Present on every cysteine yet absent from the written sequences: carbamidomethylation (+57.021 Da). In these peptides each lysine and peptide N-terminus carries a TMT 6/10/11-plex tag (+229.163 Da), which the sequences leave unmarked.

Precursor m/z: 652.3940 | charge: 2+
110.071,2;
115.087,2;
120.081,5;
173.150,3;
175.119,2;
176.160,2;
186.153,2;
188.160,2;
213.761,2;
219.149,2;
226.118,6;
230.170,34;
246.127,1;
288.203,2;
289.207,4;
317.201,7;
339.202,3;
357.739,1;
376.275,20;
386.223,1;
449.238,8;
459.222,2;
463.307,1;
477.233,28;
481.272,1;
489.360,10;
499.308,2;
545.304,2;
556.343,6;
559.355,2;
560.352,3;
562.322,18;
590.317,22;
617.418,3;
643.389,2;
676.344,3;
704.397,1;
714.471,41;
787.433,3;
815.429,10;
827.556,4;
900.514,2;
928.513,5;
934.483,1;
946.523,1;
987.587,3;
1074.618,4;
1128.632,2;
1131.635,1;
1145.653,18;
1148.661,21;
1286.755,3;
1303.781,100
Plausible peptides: {"SCLPQIK": 0.99}
Formula: C52[13C]8H104N12[15N]2O15S | Calculated mass: 1302.7735 Da | Organism: Homo sapiens | Neutral mass: 1302.773 Da | Residues whose order the peaks leave open: none
Peak annotations:
110.071,2 ?;
115.087,2 ?;
120.081,5 ?;
173.150,3 ?;
175.119,2 ?;
176.160,2 ?;
186.153,2 ?;
188.160,2 ?;
213.761,2 ?;
219.149,2 ?;
226.118,6 internal-PQ;
230.170,34 intact tag;
246.127,1 ?;
288.203,2 ?;
289.207,4 a1;
317.201,7 b1;
339.202,3 internal-LPQ;
357.739,1 y4++;
376.275,20 y1;
386.223,1 ?;
449.238,8 a2;
459.222,2 b2-H2O;
463.307,1 ?;
477.233,28 b2;
481.272,1 ?;
489.360,10 y2;
499.308,2 ?;
545.304,2 ?;
556.343,6 ?;
559.355,2 ?;
560.352,3 ?;
562.322,18 a3;
590.317,22 b3;
617.418,3 y3;
643.389,2 parent-H2O++;
676.344,3 ?;
704.397,1 ?;
714.471,41 y4;
787.433,3 a5;
815.429,10 b5;
827.556,4 y5;
900.514,2 a6;
928.513,5 b6;
934.483,1 ?;
946.523,1 ?;
987.587,3 y6;
1074.618,4 ?;
1128.632,2 ?;
1131.635,1 ?;
1145.653,18 ?;
1148.661,21 ?;
1286.755,3 ?;
1303.781,100 parent

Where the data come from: The sample was prepared from Homo sapiens. Sample conditions: material: esophageal biopsy; multiplexed: Barrett's esophagus, paired adjacent normal and non-Barrett's control biopsies. Protease for the digest: trypsin. Acquisition was done on Q Exactive HF-X. Fragments with a clear isotope pattern were recalculated as singly charged ions.